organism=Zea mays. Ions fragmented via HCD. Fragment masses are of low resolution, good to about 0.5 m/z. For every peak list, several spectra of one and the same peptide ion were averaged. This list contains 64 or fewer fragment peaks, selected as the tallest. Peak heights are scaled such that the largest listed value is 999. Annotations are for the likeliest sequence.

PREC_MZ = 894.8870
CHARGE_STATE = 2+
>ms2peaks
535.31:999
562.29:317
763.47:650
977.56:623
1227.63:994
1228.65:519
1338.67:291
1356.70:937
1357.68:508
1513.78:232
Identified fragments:
m/z 535.31: y4
m/z 562.29: b5
m/z 763.47: y6
m/z 977.56: y8
m/z 1227.63: y10
m/z 1228.65: y10+i
m/z 1338.67: y11-H2O
m/z 1356.70: y11
m/z 1357.68: y11+i
Likeliest peptide: M[Oxidation]EGVESYDVDIMEQK
Confidence: very likely, 90%
Not ruled out: -
PTMs: oxidation on M1 | Molecular formula: C74H117N17O30S2 | Calculated mass: 1787.7594 Da | Backbone bonds with an ion: 5 of 14 | Residues the ladder does not order: M1-V4, S6-Y7, D8-V9, D10-I11, M12-K15